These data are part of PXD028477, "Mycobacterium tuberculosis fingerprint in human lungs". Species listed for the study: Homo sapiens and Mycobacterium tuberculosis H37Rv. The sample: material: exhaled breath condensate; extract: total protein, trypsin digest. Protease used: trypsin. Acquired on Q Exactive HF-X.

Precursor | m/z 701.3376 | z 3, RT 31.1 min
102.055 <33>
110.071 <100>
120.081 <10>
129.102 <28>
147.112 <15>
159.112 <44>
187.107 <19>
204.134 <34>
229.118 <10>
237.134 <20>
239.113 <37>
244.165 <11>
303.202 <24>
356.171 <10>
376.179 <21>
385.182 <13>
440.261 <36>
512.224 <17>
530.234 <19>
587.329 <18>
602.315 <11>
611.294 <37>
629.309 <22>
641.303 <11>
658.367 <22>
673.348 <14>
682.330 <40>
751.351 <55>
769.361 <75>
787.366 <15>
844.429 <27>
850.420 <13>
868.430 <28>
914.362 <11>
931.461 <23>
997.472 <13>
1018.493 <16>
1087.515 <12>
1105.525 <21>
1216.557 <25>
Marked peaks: none
Possible peptides: unknown
Precursor neutral mass: 2100.991 Da